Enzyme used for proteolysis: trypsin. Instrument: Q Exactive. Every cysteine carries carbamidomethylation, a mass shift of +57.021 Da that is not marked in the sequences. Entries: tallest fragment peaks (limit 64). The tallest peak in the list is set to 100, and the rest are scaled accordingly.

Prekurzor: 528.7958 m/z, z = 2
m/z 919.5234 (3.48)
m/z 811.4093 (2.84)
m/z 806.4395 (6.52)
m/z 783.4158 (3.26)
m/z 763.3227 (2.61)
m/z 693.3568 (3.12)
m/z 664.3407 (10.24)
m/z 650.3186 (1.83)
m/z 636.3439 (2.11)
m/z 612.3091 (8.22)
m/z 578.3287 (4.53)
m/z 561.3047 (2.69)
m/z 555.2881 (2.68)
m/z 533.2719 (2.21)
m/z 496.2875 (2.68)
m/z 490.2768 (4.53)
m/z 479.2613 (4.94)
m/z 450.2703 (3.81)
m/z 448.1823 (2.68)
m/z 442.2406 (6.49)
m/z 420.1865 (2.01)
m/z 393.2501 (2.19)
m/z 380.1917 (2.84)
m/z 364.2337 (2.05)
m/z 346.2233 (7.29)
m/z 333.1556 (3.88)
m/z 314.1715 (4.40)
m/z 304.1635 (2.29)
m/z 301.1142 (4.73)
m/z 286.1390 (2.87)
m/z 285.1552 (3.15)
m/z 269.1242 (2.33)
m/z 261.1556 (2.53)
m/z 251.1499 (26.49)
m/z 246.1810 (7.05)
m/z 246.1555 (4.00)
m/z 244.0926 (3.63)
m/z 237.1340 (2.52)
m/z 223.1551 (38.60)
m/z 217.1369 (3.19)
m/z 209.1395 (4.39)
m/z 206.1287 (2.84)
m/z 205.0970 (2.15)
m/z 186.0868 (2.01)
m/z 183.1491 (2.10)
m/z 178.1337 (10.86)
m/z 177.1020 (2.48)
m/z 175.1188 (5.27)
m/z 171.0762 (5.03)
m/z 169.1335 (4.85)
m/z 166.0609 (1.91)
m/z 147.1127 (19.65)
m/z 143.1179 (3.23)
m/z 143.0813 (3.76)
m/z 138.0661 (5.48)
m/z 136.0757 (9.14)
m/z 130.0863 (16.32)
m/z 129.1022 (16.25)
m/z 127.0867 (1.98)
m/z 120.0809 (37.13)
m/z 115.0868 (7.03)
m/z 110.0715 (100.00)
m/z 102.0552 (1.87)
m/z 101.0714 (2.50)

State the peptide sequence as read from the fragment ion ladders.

Precursor m/z = 528.7958, charge = 2+, neutral mass = 1055.577 Da.

y ladder, starting at 19.018 for water plus a proton, read from the C-terminus:
y1 147.1127: +128.0949 = K
y2 246.1810: +99.0683 = V
y3 393.2501: +147.0691 = F
y4 450.2703: +57.0202 = G
y5 578.3287: +128.0584 = Q
y6 693.3568: +115.0281 = D
y7 806.4395: +113.0827 = L/I
y8 919.5234: +113.0839 = L/I
How far from the last y ion to MH+? 137.06 = H

From the N-terminus, the b series, with one proton (1.007) as its origin:
b2 251.1499: +250.1426 = a gap that fits H + L/I (order open)
b3 364.2337: +113.0838 = L/I
b4 479.2613: +115.0276 = D
b6 664.3407: +185.0794 = a gap that fits A + N, or G + Q (order open)
b7 811.4093: +147.0686 = F
MH+ less water exceeds the last b ion by 227.16, corresponding to a gap that fits K + V (order open)

The spectrum matches HLLDQGFVK, whose calculated mass is 1055.576 Da. The masses do not tell L from I, so that choice is not read from the ladders.

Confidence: very strong, 99%
Annotation:
- immonium H, 110.07
- a2, 223.16
- immonium F, 120.08
- b2, 251.15
- y1, 147.11
- y1-NH3, 130.09
- y1-H2O, 129.10
- b6, 664.34
- b3-H2O, 346.22
- y2, 246.18
- y7, 806.44
- b4, 479.26
- internal DQG, 301.11
- y5, 578.33
- internal QGF, 333.16
- y4, 450.27
- internal DQ, 244.09
- y8, 919.52
- a7, 783.42
- y6, 693.36
- b7, 811.41
- y5-NH3, 561.30
- internal DQGF, 448.18
- immonium Q, 101.07
- internal GF-CO, 177.10
- b5²⁺, 304.16
- y3, 393.25
- internal GF, 205.10
- a6, 636.34
- b3, 364.23
- internal QG, 186.09